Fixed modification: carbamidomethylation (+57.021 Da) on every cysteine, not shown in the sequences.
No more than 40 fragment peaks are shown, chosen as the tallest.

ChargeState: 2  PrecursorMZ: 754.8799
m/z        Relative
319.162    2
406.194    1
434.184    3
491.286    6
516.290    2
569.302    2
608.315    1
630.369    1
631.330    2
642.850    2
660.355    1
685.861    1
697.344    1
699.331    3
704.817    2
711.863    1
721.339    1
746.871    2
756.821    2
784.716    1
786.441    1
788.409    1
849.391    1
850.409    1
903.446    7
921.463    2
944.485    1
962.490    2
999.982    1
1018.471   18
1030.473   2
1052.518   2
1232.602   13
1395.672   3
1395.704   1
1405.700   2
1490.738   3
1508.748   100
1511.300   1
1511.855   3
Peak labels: 319.162 y3, 434.184 y4, 660.355 y6, 788.409 y7, 903.446 y8, 1018.471 y9, 1232.602 y10, 1395.672 y11, 491.286 b3, 721.339 b5, 849.391 b6, 962.490 b7, 944.485 b7-H2O, 1508.748 prec
Candidate: LYK[hydroxyisobutyryl]DDQLLDDGK (90%)
Mods: hydroxyisobutyrylation on K3 | Molecular formula: C66H105N15O25 | Intensity explained: 78% | Cleavages seen: 9 of 11 | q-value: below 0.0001 | Order taken from the database: D10-K12

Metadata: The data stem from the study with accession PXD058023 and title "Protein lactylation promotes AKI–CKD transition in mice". Species of origin: Mus musculus. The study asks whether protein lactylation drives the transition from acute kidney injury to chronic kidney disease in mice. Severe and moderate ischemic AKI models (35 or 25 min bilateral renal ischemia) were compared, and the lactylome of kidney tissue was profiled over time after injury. Protein digestion was performed with trypsin. The instrument used was timsTOF Pro. The software merged each recognised isotope cluster into one peak at charge 1.